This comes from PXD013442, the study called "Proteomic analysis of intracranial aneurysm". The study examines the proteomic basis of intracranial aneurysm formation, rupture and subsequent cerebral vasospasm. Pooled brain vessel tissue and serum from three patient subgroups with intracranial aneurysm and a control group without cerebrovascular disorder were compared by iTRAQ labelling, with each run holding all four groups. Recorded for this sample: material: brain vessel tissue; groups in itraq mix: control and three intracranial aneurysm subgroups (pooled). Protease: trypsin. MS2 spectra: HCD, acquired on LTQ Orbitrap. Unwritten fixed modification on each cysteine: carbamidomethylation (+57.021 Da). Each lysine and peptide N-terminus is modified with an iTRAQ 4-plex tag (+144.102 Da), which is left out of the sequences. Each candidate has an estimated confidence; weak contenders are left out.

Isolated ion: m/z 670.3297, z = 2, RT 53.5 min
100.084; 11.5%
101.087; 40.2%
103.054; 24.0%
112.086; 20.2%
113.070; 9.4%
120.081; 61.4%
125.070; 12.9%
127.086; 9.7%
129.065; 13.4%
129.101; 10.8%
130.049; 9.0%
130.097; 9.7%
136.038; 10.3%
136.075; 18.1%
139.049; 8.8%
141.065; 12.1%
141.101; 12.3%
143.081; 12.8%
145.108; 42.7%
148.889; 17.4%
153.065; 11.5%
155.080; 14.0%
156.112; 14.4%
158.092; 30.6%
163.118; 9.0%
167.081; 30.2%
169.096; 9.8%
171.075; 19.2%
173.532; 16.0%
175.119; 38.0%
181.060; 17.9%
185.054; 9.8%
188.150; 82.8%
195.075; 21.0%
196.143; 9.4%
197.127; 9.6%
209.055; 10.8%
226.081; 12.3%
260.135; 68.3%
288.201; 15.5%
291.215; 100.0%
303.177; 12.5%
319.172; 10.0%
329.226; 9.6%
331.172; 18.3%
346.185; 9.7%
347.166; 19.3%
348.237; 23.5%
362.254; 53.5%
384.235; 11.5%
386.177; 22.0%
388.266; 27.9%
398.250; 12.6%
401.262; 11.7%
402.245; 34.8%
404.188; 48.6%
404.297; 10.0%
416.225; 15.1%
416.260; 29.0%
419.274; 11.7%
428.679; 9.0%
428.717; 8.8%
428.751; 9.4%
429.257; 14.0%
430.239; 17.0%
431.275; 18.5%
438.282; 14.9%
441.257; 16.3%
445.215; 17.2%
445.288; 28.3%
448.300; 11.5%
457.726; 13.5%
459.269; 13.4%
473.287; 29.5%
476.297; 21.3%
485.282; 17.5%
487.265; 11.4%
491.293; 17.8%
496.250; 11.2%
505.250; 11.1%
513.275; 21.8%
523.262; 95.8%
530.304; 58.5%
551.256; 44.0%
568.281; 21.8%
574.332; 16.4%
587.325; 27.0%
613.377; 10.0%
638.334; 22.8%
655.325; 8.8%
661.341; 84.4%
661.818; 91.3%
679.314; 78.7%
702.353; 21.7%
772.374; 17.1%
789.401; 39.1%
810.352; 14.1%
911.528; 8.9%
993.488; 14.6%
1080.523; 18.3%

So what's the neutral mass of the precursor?
Multiplying (m/z − 1.00728) by 2 gives a neutral mass of 1338.645 Da.

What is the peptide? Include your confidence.
DSGFQMNQLR (prob. 0.99)

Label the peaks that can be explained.
112.086 = immonium R-NH3, 120.081 = immonium F, 145.108 = tag ion, 158.092 = y1-NH3, 175.119 = y1, 260.135 = b1, 288.201 = y2, 319.172 = a2, 331.172 = y5++, 347.166 = b2, 386.177 = b3-H2O, 398.250 = y3-H2O, 404.188 = b3, 416.260 = y3, 513.275 = y4-NH3, 523.262 = a4, 530.304 = y4, 551.256 = b4, 661.341 = y5, 661.818 = precursor-NH3++, 679.314 = b5, 772.374 = y6-NH3, 789.401 = y6, 810.352 = b6, 993.488 = y8, 1080.523 = y9

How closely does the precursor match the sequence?
Computed m/z 670.3309, giving -1.8 ppm error.